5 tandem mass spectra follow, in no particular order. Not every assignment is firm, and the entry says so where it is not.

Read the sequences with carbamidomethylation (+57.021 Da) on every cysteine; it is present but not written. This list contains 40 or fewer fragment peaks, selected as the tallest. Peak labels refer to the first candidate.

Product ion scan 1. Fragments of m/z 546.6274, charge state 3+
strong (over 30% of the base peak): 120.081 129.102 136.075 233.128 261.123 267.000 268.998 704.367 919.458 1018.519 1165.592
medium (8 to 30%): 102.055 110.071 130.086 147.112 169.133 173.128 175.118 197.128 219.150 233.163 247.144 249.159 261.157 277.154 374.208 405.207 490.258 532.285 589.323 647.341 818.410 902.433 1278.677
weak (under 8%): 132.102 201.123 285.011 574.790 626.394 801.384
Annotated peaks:
147.112  y1 +K
647.341  y6
704.367  y7 +G
818.410  y8 +N
919.458  y9 +T
1018.519  y10 +V
1165.592  y11 +F
1278.677  y12 +I
197.128  b2 +VP
129.102  y1-H2O
130.086  y1-NH3
801.384  y8-NH3
902.433  y9-NH3
574.790  y11-NH3++
169.133  a2
173.128  internal-VT-CO
201.123  internal-VT
219.150  internal-FV-CO
233.128  internal-PY-CO
233.163  internal-IF-CO
247.144  internal-FV
249.159  internal-YI-CO
261.123  internal-PY
261.157  internal-IF
277.154  internal-YI
374.208  internal-PYI
102.055  imm(E)
120.081  imm(F)
136.075  imm(Y)
Candidate sequences:
1) VPYIFVTNGGGR(me)SEK (possible)
2) VPYIFVTNGGGRSE(me)K (possible)
These differ only in where the modification sits.
Source protein: Phosphatidyl synthase (DASC09_042110, A0AAV5QQN8)

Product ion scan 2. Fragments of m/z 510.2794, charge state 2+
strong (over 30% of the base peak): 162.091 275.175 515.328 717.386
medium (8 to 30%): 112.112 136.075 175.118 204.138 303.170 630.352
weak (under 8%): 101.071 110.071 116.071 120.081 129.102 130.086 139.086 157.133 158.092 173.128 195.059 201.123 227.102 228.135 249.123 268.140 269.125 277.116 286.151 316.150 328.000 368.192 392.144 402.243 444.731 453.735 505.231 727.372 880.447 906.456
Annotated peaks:
175.118  y1 +R
402.243  y3 +VQ
515.328  y4 +L
630.352  y5 +D
880.447  y7 +YS
303.170  b2 +(+26)-LY
505.231  b4 +SD
717.386  b6 +LV
158.092  y1-NH3
286.151  y2-NH3
112.112  a1
275.175  a2
228.135  internal-VQ
316.150  internal-SDL
101.071  imm(Q)
136.075  imm(Y)
Candidate sequences:
1) (+26)-LYSDLVQR (probable)
Modifications: an acetaldehyde adduct on the N-terminus | Monoisotopic mass: 1018.5447 Da | Intensity explained: 64% | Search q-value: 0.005 | Source protein: Mitochondrial import inner membrane translocase subunit (DASC09_045290, A0AAV5QR44)

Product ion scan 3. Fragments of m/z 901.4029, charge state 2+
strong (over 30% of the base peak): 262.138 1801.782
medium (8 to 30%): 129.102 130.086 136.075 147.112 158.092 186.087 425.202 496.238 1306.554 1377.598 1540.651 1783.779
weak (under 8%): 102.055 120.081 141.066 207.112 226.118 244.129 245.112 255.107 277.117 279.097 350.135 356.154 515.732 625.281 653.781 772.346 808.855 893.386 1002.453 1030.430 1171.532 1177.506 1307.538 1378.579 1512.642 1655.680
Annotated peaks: -
Candidate sequences: no reliable match

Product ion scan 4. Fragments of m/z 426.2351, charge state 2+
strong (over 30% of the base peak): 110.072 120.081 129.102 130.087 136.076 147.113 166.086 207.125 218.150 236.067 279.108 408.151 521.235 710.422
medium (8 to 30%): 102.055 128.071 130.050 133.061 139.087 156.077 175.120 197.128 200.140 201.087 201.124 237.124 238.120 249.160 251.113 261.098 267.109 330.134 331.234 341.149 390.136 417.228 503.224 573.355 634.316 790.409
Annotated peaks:
147.113  y1 +K
218.150  y2 +A
331.234  y3 +L
573.355  y5 +EI
710.422  y6 +H
279.108  b2 +(+26)-DH
408.151  b3 +E
521.235  b4 +I
634.316  b5 +L
129.102  y1-H2O
130.087  y1-NH3
200.140  y2-H2O
201.124  y2-NH3
261.098  b2-H2O
390.136  b3-H2O
503.224  b4-H2O
251.113  a2
417.228  parent-H2O++
267.109  internal-HE
102.055  imm(E)
110.072  imm(H)
Candidate sequences:
1) (+26)-DHEILAK (probable)
Modifications: an acetaldehyde adduct on the N-terminus | Monoisotopic mass: 850.4549 Da | Intensity explained: 67% | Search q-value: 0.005 | Source protein: Hsp10 protein (DASC09_005420, A0AAV5QEZ1)

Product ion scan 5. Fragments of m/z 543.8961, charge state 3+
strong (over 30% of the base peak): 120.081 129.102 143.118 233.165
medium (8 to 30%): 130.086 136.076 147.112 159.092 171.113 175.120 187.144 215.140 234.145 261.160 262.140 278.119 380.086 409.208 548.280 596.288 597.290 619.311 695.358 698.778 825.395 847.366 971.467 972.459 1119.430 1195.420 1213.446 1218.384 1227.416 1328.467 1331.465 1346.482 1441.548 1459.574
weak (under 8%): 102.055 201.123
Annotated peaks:
147.112  y1 +K
234.145  y2 +S
1346.482  y10
1459.574  y11 +I
171.113  b2 +GL
1119.430  b9
129.102  y1-H2O
130.086  y1-NH3
1213.446  y9-H2O
1328.467  y10-H2O
1441.548  y11-H2O
143.118  a2
120.081  imm(F)
136.076  imm(Y)
Candidate sequences:
1) GLIDQFYEDYNSK, carrying a calcium ion in place of two protons (+37.947 Da) at an undetermined site (possible)

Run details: The sample was taken from Saccharomycopsis capsularis. The digestion used trypsin. Instrument for these spectra: Q Exactive. Where isotope peaks gave a fragment's charge, it was converted to its singly charged m/z.